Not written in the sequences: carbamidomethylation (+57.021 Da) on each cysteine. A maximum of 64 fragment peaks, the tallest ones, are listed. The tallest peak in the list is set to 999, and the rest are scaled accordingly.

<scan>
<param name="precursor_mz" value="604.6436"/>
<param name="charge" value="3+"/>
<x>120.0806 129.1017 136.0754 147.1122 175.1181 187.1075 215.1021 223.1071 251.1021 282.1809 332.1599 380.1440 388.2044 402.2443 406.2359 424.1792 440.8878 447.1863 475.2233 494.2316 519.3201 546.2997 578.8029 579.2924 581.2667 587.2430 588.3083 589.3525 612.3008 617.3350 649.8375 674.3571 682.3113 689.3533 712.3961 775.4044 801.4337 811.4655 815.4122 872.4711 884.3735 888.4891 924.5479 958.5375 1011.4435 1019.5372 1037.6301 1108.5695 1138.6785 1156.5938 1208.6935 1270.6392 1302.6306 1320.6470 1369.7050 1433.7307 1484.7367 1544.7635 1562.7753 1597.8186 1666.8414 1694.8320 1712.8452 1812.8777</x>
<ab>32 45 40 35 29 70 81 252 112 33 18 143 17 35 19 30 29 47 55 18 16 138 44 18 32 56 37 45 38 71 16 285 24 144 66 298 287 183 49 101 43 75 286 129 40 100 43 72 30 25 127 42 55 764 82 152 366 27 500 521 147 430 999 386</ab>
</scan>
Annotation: 147.1122 (y(1) +K) | 589.3525 (y(5)) | 801.4337 (y(7) +PD) | 872.4711 (y(8) +A) | 1019.5372 (y(9) +F) | 1156.5938 (y(10) +H) | 578.8029 (y(10)++) | 1270.6392 (y(11) +N) | 1369.7050 (y(12) +V) | 1484.7367 (y(13) +D) | 1597.8186 (y(14) +L) | 215.1021 (b(2) +[Formyl]-VS) | 129.1017 (y(1)-H2O) | 1666.8414 (y(15)-H2O) | 187.1075 (a(2)) | 120.0806 (imm. F)
Proposed peptide: [Formyl]-VSLDVNHFAPDELTVK
Conf.: low
Competing matches: VS[Formyl]LDVNHFAPDELTVK (low)
The site of the modification is ambiguous.
Protein: Truncated hsp25 (Hspb1, Q9Z2L2)
Location: 20-35
Taxon: Mus musculus
Neutral mass: 1810.909 Da

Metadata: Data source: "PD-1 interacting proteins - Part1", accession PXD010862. The sample analysed here came from Mus musculus. Experimental condition: material: CD4+ effector T cells; extract: Strep-Tactin affinity purification of PD-1 complexes. Digest: trypsin. Which instrument? Orbitrap Fusion Lumos. Fragments with a clear isotope pattern were recalculated as singly charged ions.